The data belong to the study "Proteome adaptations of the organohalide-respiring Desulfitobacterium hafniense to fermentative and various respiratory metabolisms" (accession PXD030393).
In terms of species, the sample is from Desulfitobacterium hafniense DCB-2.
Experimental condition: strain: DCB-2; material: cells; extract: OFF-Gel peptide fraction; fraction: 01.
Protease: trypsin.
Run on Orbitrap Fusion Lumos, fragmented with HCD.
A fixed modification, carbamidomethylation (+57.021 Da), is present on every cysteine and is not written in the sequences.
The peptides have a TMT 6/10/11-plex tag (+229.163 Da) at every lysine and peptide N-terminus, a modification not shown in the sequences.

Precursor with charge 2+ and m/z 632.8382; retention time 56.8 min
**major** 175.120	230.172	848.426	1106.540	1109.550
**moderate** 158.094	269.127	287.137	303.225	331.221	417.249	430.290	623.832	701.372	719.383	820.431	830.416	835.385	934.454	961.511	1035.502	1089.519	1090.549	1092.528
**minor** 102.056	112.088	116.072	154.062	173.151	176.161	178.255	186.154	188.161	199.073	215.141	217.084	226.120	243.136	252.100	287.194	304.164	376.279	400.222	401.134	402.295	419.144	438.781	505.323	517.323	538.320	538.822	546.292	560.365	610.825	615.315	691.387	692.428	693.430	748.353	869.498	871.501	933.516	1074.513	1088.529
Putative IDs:
1) TVSDSEIER	0.99
Modified residues: only the fixed ones; Formula: C49[13C]4H90N13[15N]O21; Calculated mass: 1263.6510 Da; Mass error: +8.6 ppm; Matched intensity: 68%; Source protein: DNA 3'-5' helicase (Dhaf_0641, B8FV60); Residues the ladder does not order: D4-S5
Annotated peaks: 102.056 immonium E, 112.088 immonium R-NH3, 158.094 y1-NH3, 175.120 y1, 199.073 internal-SE-H2O, 215.141 internal-EI-CO, 217.084 internal-SE, 230.172 cleaved tag, 243.136 internal-EI, 287.137 y2-NH3, 303.225 a1, 304.164 y2, 331.221 b1, 400.222 y3-NH3, 402.295 a2, 417.249 y3, 419.144 internal-SDSE, 430.290 b2, 517.323 b3, 546.292 y4, 615.315 y5-H2O, 623.832 precursor-H2O++, 691.387 a5, 701.372 b5-H2O, 719.383 b5, 748.353 y6, 820.431 a6, 830.416 b6-H2O, 835.385 y7, 848.426 b6, 933.516 a7, 934.454 y8, 961.511 b7, 1090.549 b8